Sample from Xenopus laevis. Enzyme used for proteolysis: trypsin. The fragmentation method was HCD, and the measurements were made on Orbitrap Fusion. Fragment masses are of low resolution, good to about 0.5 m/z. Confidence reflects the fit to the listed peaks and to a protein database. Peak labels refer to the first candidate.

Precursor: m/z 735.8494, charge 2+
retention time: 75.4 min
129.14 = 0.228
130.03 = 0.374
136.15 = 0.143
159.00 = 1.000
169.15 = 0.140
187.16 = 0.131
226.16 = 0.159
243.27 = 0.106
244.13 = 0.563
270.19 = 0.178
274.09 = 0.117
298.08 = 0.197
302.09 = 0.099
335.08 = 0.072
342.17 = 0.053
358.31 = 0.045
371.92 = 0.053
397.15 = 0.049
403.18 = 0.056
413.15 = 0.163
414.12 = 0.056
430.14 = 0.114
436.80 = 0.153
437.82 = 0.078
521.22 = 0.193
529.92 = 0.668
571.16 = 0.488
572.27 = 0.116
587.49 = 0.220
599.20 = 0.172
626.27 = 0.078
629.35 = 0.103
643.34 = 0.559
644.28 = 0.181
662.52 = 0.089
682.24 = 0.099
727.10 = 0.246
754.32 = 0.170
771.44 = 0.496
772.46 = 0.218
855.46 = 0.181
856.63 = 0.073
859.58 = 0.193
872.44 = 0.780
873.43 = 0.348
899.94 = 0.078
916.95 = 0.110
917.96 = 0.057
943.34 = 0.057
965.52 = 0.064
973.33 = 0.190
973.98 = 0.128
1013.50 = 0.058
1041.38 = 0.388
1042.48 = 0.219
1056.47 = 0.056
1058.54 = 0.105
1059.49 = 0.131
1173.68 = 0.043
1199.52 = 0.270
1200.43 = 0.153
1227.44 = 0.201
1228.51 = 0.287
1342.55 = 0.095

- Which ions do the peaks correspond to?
  y2 (244.13) | y3 (430.14) | y5 (643.34) | y6 (771.44) | y7 (872.44) | y7++ (436.80) | y8 (1058.54) | y8++ (529.92) | y9 (1173.68) | y9++ (587.49) | b2 (298.08) | b3 (413.15) | b4 (599.20) | b8 (1041.38) | b9 (1227.44) | y1-H2O (129.14) | y1-NH3 (130.03) | y2-H2O (226.16) | y5-NH3 (626.27) | y6-NH3 (754.32) | y7-NH3 (855.46) | y10-NH3 (1342.55) | b5-H2O (682.24) | a2 (270.19) | a4 (571.16) | a8 (1013.50) | a9 (1199.52) | p-H2O++ (727.10) | W immonium (159.00) | b3 M+1 (414.12) | y5 M+1 (644.28) | y6 M+1 (772.46) | y7-NH3 M+1 (856.63) | y7 M+1 (873.43) | b8 M+1 (1042.48)

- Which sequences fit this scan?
  1. [-17.0265]-QWDWTQGRWPK	99%

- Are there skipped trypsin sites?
  1, on the C-terminal side of R8.

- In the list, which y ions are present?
  y2, y3, y5, y6, y7, y8 and y9.

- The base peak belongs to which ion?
  Identity of m/z 159.00: W immonium - the immonium ion of tryptophan.